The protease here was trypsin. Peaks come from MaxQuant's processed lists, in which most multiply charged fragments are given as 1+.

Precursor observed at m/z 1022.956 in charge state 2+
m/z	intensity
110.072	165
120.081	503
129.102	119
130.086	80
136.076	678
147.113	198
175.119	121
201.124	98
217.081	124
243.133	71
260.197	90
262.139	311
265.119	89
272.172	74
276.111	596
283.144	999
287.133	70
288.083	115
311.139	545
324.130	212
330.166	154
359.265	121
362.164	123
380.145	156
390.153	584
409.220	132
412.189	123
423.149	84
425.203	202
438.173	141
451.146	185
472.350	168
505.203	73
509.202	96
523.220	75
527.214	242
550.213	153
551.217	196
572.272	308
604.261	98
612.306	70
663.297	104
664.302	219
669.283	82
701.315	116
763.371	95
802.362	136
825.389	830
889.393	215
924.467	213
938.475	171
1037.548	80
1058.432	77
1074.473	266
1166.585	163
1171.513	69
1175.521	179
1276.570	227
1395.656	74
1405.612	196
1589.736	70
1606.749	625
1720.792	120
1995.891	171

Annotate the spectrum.
mz,ion
147.113,y1+
262.139,y2+
425.203,y3+
572.272,y4+
701.315,y5+
802.362,y6+
889.393,y7+
1074.473,y9+
1175.521,y10+
1276.570,y11+
1405.612,y12+
311.139,b2+
412.189,b3+
527.214,b4+
129.102,y1-H2O+
130.086,y1-NH3+
509.202,b4-H2O+
283.144,a2+
217.081,int. TD
243.133,int. IE
265.119,int. YT
287.133,int. TGQ
330.166,int. TDI
380.145,int. YTD
120.081,imm. F
136.076,imm. Y

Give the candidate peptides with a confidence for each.
#1 FYTDIETTGQSTEFYDK (confidence 99%)

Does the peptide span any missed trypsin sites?
None.

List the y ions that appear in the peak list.
y1, y2, y3, y4, y5, y6, y7, y9, y10, y11 and y12.

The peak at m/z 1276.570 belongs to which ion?
That's y11+ at m/z 1276.570, in other words the last 11 residues (TTGQSTEFYDK), charge 1+.

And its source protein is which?
Ubiquitin conjugation factor E4 B (LOC118272028, A0A9R0DM84, Spodoptera frugiperda), residues 909 to 925; number of other genes with the same peptide: 2.